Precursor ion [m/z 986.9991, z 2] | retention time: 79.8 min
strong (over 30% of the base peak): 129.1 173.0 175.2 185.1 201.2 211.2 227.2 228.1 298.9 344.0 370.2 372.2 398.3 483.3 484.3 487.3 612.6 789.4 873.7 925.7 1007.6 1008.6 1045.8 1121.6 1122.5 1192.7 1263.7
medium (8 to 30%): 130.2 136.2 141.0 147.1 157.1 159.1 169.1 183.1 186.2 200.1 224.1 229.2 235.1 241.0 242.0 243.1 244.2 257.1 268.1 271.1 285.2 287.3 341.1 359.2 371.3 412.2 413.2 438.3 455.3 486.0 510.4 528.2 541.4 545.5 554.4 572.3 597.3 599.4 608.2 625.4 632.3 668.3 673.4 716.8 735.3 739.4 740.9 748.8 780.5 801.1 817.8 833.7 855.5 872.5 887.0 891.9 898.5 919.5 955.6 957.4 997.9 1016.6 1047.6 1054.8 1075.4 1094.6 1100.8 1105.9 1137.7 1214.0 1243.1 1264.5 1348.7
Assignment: INPSGGALAANPMFSAGLER (high, 99%)
Mods: none
Formula: C85H137N25O27S
Error: +0.0 ppm
Share of listed intensity explained: 25%
Backbone bonds with an ion: 9 of 19
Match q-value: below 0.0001
Neutral mass: 1971.984 Da
Stretches of unproven order: I1-N2, P3-S4, G5-A7, P12-S15, A16-E19
Fragment assignments: y1-H2O (157.1) | y1 (175.2) | b2-NH3 (211.2) | b2 (228.1) | b4 (412.2) | y5 (545.5) | b7 (597.3) | y6 or y12^2 (632.3) | y18^2 (873.7) | y9 (1007.6) | y9+i (1008.6) | y10 (1121.6) | y10+i (1122.5) | y11 (1192.7) | y12 (1263.7) | y12+i (1264.5)

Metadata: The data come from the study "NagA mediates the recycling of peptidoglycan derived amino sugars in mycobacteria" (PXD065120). The sample was sourced from Mycolicibacterium smegmatis. Conditions of this sample: material: whole cells; medium: Middlebrook 7H9; time: mid-exponential phase (OD600 0.8); genotype: wild type. Peptides were produced with trypsin as the protease. Run on Orbitrap Fusion. Fragment tolerance: 0.5 m/z.